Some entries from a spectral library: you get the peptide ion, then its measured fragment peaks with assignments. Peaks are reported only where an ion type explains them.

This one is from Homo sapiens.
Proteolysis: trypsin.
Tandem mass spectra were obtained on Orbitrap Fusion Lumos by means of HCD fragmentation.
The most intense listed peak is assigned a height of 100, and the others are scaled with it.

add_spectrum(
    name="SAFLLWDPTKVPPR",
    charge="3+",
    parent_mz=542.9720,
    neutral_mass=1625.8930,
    data=[(159.076, 23, "b2"), (159.091, 24, "imm W"), (171.112, 11, "internal PT-CO"), (175.118, 24, "y1"), (197.128, 16, "internal VP"), (199.107, 13, "internal PT"), (199.180, 22, "internal LL-CO"), (227.175, 23, "internal LL"), (233.164, 43, "internal FL-CO"), (261.158, 25, "internal FL"), (272.174, 15, "y2"), (300.170, 12, "internal LW"), (306.144, 38, "b3"), (369.224, 50, "y3"), (397.747, 60, "y7^2+"), (415.197, 16, "internal LWD"), (455.261, 21, "y8^2+"), (468.293, 19, "y4"), (548.301, 55, "y9^2+"), (604.843, 100, "y10^2+"), (661.385, 55, "y11^2+"), (734.919, 25, "y12^2+"), (735.421, 27, "y12^2+ iso1"), (794.488, 90, "y7"), (909.514, 33, "y8"), (1095.596, 21, "y9")]
)
Confidence in the match: 0.99

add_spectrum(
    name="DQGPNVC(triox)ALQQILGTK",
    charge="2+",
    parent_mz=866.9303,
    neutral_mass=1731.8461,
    data=[(147.112, 11, "y1"), (226.082, 9, "b2-H2O"), (244.092, 12, "b2"), (248.160, 15, "y2"), (301.114, 15, "b3"), (305.182, 66, "y3"), (368.193, 12, "internal GPNV"), (418.266, 84, "y4"), (495.182, 12, "b5-NH3"), (531.350, 42, "y5"), (533.202, 15, "internal PNVC(triox)A"), (593.268, 21, "b6-H2O"), (594.252, 21, "b6-NH3"), (611.277, 48, "b6"), (659.408, 65, "y6"), (770.442, 12, "y7-NH3"), (787.466, 67, "y7"), (833.304, 16, "b8"), (900.550, 100, "y8"), (971.586, 45, "y9"), (1105.563, 12, "y10-NH3"), (1122.581, 51, "y10"), (1432.747, 11, "y13")]
)
Confidence in the match: 0.90

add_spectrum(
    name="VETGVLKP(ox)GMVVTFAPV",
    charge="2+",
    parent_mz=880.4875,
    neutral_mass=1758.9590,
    data=[(169.097, 3, "internal AP"), (201.123, 7, "a2"), (215.139, 100, "y2"), (221.129, 2, "internal TF-CO"), (229.118, 11, "b2"), (242.186, 4, "internal LK"), (249.124, 3, "internal TF"), (258.145, 4, "internal TGV"), (286.177, 9, "y3"), (288.119, 3, "internal ETG"), (302.117, 3, "internal P(ox)GM"), (330.166, 2, "b3"), (369.177, 7, "b4-H2O"), (371.230, 2, "internal TGVL"), (387.188, 6, "b4"), (401.186, 6, "internal P(ox)GMV"), (458.262, 4, "a5"), (468.246, 2, "b5-H2O"), (486.257, 9, "b5"), (500.258, 6, "internal P(ox)GMVV"), (599.342, 7, "b6"), (601.304, 3, "internal P(ox)GMVVT"), (655.364, 3, "b13-H2O^2+"), (727.436, 4, "b7"), (1028.554, 3, "b10"), (1033.534, 2, "y10"), (1099.618, 3, "a11"), (1127.616, 4, "b11"), (1226.685, 4, "b12"), (1309.723, 3, "b13-H2O"), (1474.803, 3, "b14"), (1517.837, 2, "a15"), (1545.838, 10, "b15"), (1546.842, 11, "b15 iso1")]
)
Confidence in the match: 0.90
Other possibilities: VETGVLKPGM(ox)VVTFAPV 0.10

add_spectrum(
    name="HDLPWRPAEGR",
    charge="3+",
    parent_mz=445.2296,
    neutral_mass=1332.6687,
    data=[(159.092, 8, "imm W"), (175.119, 19, "y1"), (201.087, 6, "internal AE"), (232.140, 32, "y2"), (235.082, 6, "b2-H2O"), (253.093, 46, "b2"), (265.140, 5, "y5^2+"), (348.166, 20, "b3-H2O"), (366.177, 13, "b3"), (403.208, 8, "b6^2+"), (439.227, 6, "parent-H2O^3+"), (476.243, 18, "y8-NH3^2+"), (484.756, 55, "y8^2+"), (529.273, 45, "y5"), (532.787, 7, "y9-NH3^2+"), (541.298, 95, "y9^2+"), (551.774, 4, "b9^2+"), (590.299, 5, "y10-NH3^2+"), (598.812, 100, "y10^2+"), (668.347, 8, "y6-NH3"), (737.371, 6, "internal PWRPAE"), (854.426, 8, "y7-NH3"), (951.477, 8, "y8-NH3")]
)
Confidence in the match: 0.99